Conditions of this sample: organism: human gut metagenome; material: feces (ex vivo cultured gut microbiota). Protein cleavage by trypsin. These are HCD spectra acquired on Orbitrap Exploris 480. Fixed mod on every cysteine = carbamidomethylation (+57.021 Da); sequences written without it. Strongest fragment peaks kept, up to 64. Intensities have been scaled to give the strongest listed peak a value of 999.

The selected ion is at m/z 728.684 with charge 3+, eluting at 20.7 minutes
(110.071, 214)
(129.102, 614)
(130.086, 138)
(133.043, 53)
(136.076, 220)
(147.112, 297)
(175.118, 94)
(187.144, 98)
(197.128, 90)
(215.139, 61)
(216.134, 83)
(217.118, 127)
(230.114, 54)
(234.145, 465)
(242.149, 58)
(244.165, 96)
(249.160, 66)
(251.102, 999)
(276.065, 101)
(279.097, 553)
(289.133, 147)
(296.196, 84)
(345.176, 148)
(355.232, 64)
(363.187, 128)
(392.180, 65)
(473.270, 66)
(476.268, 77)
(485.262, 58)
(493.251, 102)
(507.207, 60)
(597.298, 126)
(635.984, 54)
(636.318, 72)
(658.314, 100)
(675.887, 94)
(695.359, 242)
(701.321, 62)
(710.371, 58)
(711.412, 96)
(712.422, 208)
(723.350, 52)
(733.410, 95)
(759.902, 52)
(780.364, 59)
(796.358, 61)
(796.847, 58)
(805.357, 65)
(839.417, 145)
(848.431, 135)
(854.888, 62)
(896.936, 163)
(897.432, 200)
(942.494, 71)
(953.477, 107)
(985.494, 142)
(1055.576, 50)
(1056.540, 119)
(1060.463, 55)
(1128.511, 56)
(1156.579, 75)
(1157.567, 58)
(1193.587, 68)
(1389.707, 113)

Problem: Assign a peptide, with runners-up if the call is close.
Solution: DYLDCKPVHAHDGTVIESK (prob. 99%)

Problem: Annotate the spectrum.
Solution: 110.071 -> immonium H, 129.102 -> y(1)-H2O+, 130.086 -> y(1)-NH3+, 133.043 -> immonium C(cam), 136.076 -> immonium Y, 147.112 -> y(1)+, 197.128 -> internal PV, 216.134 -> y(2)-H2O+, 217.118 -> y(2)-NH3+, 234.145 -> y(2)+, 251.102 -> a(2)+, 276.065 -> internal DC, 279.097 -> b(2)+, 289.133 -> internal CK, 345.176 -> y(3)-H2O+, 363.187 -> y(3)+, 392.180 -> b(3)+, 476.268 -> y(4)+, 493.251 -> y(9)++, 507.207 -> b(4)+, 597.298 -> y(11)++, 635.984 -> y(17)+++, 636.318 -> y(17)+++ 13C, 695.359 -> y(13)++, 733.410 -> y(7)+, 796.358 -> b(14)-H2O++, 796.847 -> b(14)-NH3++, 805.357 -> b(14)++, 839.417 -> y(15)++, 848.431 -> y(8)+, 854.888 -> b(15)++, 896.936 -> y(16)++, 897.432 -> y(16)++ 13C, 953.477 -> y(17)++, 985.494 -> y(9)+, 1056.540 -> y(10)+, 1128.511 -> b(9)+, 1193.587 -> y(11)+, 1389.707 -> y(13)+